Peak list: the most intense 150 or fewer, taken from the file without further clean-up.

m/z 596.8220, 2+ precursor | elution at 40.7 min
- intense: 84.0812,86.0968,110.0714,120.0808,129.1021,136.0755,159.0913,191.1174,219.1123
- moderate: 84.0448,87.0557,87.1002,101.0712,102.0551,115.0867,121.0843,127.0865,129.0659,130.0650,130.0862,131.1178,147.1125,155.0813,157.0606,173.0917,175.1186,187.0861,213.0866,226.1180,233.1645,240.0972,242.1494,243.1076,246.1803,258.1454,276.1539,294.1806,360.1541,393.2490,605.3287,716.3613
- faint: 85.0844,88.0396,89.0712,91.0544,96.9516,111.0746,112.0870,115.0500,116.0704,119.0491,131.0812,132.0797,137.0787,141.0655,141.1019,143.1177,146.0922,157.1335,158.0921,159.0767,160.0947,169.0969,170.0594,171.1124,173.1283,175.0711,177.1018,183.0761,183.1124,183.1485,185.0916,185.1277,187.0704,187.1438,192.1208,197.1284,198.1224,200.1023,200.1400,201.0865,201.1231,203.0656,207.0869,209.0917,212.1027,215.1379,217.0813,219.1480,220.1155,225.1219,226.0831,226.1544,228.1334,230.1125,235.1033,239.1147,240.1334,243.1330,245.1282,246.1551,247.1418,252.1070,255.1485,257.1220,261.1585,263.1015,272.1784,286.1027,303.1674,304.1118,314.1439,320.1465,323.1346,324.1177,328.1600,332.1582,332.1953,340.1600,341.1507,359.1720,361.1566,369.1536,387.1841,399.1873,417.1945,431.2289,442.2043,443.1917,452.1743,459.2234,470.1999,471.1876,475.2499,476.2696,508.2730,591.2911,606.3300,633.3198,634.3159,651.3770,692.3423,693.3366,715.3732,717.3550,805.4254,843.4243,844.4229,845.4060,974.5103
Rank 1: AFLQQPDFVK
Conf.: high
Modified residues: none
Elemental formula: C57H85N13O15
Monoisotopic mass: 1191.6288 Da
Intensity explained: 50%
Bonds covered: 7 of 9
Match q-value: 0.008
Measured neutral mass: 1191.629 Da
Order not fixed by the main ion series: A1-F2
Ion assignments:
147.11,y1
246.18,y2
393.25,y3
508.27,y4
605.33,y5
303.17,y5^2
431.23,y7^2
219.11,b2
332.20,b3
129.10,y1-H2O
130.09,y1-NH3
715.37,y6-H2O
716.36,y6-NH3
844.42,y7-NH3
191.12,a2
360.15,internal PDF
459.22,internal PDFV
84.04,immonium Q-NH3
84.08,immonium K-NH3
86.10,immonium L/I
88.04,immonium D
101.07,immonium Q
120.08,immonium F
85.08,immonium K-NH3+i
87.10,immonium L/I+i
121.08,immonium F+i
192.12,a2+i
220.12,b2+i
361.16,internal PDF+i
606.33,y5+i

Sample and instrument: Digestion enzyme: trypsin. The experiment used HCD for fragmentation.